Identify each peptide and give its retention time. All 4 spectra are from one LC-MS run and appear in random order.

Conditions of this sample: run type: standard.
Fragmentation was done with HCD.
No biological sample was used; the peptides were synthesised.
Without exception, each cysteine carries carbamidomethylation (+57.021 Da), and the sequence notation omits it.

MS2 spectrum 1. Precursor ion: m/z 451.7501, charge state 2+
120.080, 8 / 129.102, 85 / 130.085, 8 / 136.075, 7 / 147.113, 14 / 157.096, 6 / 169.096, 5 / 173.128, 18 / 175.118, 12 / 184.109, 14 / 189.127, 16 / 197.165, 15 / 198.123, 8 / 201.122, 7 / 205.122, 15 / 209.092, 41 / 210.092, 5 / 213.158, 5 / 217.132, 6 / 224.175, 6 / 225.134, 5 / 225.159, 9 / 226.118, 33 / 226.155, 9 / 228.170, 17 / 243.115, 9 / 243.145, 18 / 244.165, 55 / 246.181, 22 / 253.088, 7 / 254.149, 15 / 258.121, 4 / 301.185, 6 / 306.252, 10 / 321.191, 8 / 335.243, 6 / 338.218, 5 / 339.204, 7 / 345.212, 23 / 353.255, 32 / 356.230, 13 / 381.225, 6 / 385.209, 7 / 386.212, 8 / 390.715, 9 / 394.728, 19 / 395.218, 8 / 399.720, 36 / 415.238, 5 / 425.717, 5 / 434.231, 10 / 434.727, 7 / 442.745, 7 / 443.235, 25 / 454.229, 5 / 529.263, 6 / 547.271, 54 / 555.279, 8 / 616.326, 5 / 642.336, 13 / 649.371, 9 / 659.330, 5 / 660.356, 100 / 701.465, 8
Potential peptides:
#1 NKLSDTPK 99%
Peak identities: 660.356 (y6); 129.102 (y1-H2O); 244.165 (y2); 547.271 (y5); 226.118 (b2-NH3); 443.235 (prec-NH3²⁺); 345.212 (y3); 394.728 (y7²⁺); 173.128 (int LS-CO); 243.145 (b2); 147.113 (y1); 356.230 (b3); 226.155 (y2-H2O); 386.212 (y7-NH3²⁺); 130.085 (y1-NH3); 201.122 (int LS); 442.745 (prec-H2O²⁺); 339.204 (b3-NH3); 529.263 (y5-H2O); 659.330 (b6); 225.134 (b2-H2O); 338.218 (b3-H2O)
RT: 49.5 min

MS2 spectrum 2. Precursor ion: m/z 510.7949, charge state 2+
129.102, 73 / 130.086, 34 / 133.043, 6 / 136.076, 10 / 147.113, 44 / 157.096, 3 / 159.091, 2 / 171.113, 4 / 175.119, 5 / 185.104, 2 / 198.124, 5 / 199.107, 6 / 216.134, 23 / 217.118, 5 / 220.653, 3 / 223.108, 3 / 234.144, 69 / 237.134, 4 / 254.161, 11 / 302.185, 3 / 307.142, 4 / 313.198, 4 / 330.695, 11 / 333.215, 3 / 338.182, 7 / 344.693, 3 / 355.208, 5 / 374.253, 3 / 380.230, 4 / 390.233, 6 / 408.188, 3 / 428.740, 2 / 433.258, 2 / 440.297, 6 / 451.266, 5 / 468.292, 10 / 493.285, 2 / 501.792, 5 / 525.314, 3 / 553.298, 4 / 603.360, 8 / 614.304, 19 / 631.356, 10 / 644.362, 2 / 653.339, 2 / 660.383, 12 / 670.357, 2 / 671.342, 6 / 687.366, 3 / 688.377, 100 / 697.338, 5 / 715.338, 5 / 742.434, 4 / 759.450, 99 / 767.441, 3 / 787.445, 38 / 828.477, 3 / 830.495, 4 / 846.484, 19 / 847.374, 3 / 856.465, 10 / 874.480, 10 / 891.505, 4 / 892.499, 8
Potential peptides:
#1 PRTIYGVSK 99%
Peak identities: 688.377 (b6); 759.450 (a7); 129.102 (y1-H2O); 234.144 (y2); 147.113 (y1); 787.445 (b7); 130.086 (y1-NH3); 216.134 (y2-H2O); 846.484 (a8); 660.383 (a6); 254.161 (b2); 631.356 (b5); 856.465 (b8-H2O); 468.292 (b4); 136.076 (imm. Y); 874.480 (b8); 603.360 (a5); 338.182 (b3-NH3); 390.233 (y4); 440.297 (a4); 451.266 (b4-NH3); 501.792 (prec-H2O²⁺); 355.208 (b3); 217.118 (y2-NH3); 553.298 (y5); 237.134 (b2-NH3); 344.693 (b6²⁺); 157.096 (int GV); 333.215 (y3); 428.740 (b8-H2O²⁺)
RT: 18.5 min

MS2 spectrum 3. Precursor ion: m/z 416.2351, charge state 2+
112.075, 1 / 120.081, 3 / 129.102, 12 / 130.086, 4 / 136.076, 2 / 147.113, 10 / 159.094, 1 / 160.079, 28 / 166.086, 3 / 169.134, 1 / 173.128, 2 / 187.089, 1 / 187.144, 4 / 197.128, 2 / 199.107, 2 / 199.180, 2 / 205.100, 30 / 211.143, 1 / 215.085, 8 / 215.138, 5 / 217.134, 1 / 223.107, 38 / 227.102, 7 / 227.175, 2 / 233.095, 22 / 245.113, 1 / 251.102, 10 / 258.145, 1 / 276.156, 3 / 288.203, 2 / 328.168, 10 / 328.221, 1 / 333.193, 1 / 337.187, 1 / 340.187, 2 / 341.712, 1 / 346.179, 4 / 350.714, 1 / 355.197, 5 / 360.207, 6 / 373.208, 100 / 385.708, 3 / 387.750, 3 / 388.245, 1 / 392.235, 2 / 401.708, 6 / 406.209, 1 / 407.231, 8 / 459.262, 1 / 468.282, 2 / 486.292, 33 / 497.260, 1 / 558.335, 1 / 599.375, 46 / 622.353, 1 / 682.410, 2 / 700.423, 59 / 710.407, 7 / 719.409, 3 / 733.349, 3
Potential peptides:
#1 MTILPEK 99%
Peak identities: 373.208 (y3); 700.423 (y6); 599.375 (y5); 486.292 (y4); 205.100 (a2); 233.095 (b2); 129.102 (y1-H2O); 328.168 (b3-H2O); 147.113 (y1); 407.231 (prec-H2O²⁺); 215.085 (b2-H2O); 227.102 (int PE); 355.197 (y3-H2O); 215.138 (int TI); 130.086 (y1-NH3); 346.179 (b3); 187.144 (int TI-CO); 276.156 (y2); 682.410 (y6-H2O); 199.180 (int IL-CO); 197.128 (int TI-H2O); 227.175 (int IL); 340.187 (int LPE); 468.282 (y4-H2O); 199.107 (int PE-CO); 258.145 (y2-H2O); 211.143 (int LP); 350.714 (y6²⁺); 341.712 (y6-H2O²⁺); 328.221 (int TIL); 459.262 (b4)
RT: 31.7 min

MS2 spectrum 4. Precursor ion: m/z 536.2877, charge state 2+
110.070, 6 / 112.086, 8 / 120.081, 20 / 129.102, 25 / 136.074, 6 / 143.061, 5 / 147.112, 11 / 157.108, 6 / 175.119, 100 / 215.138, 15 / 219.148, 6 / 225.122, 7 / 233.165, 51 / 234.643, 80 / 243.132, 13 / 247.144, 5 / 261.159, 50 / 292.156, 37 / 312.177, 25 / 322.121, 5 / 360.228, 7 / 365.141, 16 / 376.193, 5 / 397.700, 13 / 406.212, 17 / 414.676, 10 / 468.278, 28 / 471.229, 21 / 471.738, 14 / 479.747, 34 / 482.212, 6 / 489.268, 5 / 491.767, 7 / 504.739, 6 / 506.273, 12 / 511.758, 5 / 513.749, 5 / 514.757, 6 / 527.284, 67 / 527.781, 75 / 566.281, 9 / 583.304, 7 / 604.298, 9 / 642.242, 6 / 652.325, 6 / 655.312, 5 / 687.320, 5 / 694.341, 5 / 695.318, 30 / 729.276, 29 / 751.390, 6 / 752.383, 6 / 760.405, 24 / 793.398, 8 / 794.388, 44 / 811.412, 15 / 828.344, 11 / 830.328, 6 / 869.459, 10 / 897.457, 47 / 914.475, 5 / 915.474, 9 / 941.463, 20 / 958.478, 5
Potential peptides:
#1 IFVEDRHR 99%
Peak identities: 175.119 (y1); 527.781 (prec-H2O²⁺ isotope); 527.284 (prec-H2O²⁺); 233.165 (a2); 261.159 (b2); 897.457 (b7); 794.388 (y6-NH3); 292.156 (y4²⁺); 479.747 (y7²⁺); 695.318 (y5-NH3); 468.278 (y3); 312.177 (y2); 760.405 (b6); 471.229 (y7-NH3²⁺); 941.463 (y7-NH3); 120.081 (imm. F); 406.212 (y6²⁺); 811.412 (y6); 397.700 (y6-NH3²⁺); 869.459 (a7); 604.298 (b5); 566.281 (y4-NH3); 112.086 (imm. R-NH3); 793.398 (y6-H2O); 360.228 (b3); 583.304 (y4); 219.148 (int FV-CO); 110.070 (imm. H); 157.108 (y1-H2O); 247.144 (int FV); 694.341 (y5-H2O); 958.478 (y7); 489.268 (b4)
RT: 16.0 min